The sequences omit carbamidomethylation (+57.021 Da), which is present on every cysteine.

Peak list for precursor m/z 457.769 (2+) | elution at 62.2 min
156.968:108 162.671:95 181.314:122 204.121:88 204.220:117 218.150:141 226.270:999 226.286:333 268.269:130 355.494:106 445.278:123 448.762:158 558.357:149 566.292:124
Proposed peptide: QDLLNIAK, probability 0.90
PTMs: none
Chemical formula: C40H71N11O13
Theoretical neutral mass: 913.5233 Da
Matched intensity: 25%
Bond coverage: 3 of 7
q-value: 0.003
Protein match: CCT-beta (CHLRE_09g416750v5, A0A2K3DG23)
Location: 153-160
Protein's organism: Chlamydomonas reinhardtii
Measured neutral mass: 913.523 Da
Labelled peaks:
y2: 218.150
y4: 445.278
y5: 558.357
b5-H2O: 566.292
prec-H2O^2: 448.762

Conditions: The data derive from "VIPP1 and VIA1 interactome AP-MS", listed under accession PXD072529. The study's record names Synechocystis sp. PCC 6803 and Chlamydomonas reinhardtii. Recorded for this sample: extract: co-immunoprecipitation eluate, in-gel trypsin digest. The protein sample was treated with trypsin for digestion. Fragmented using HCD.